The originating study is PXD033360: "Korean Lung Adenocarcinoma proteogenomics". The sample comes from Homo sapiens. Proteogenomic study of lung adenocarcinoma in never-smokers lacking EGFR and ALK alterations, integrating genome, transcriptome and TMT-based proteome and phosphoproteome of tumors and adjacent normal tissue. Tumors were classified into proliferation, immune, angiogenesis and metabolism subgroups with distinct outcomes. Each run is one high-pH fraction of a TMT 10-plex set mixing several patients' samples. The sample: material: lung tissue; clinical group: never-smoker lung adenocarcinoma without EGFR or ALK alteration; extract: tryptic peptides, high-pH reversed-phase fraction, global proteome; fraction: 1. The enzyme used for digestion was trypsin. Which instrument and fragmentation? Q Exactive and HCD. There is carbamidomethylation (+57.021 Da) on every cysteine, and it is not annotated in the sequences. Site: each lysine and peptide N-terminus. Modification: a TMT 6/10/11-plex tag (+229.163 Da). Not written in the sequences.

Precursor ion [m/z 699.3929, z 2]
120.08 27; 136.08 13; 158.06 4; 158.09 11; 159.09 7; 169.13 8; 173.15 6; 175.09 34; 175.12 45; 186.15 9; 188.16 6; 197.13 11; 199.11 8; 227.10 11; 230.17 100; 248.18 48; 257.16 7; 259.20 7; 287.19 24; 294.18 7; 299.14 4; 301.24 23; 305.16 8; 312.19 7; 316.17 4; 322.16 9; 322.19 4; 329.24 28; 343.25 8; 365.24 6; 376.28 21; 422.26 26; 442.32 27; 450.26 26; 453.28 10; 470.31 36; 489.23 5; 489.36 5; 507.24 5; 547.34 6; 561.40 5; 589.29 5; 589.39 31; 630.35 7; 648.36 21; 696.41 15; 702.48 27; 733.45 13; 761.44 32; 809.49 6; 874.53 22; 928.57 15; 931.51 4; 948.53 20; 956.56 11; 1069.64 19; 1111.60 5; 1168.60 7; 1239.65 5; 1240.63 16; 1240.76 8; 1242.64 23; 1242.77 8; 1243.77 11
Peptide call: GYPTLLW[+15.9949]FR
Est. probability: 90%
Other possibilities: nothing close
Formula: C66[13C]4H101N14[15N]O15 | Calculated mass: 1396.7706 Da | Precursor mass error: +0.5 ppm | Share of listed intensity explained: 44% | Bonds covered: 7 of 8 | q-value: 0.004 | Neutral mass: 1396.771 Da
Fragment matches:
230.17  tag ion
175.12  y1
761.44  b5
120.08  imm(F)
450.26  b2
422.26  a2
287.19  b1
874.53  b6
648.36  b4
948.53  y7
136.08  imm(Y)
733.45  a5
158.09  y1-17
305.16  y2-17
630.35  b4-18
259.20  a1
159.09  imm(W)
312.19  int(PTL)
294.18  int(PTL-18)
507.24  y3-17
1111.60  y8
931.51  y7-17
322.19  y2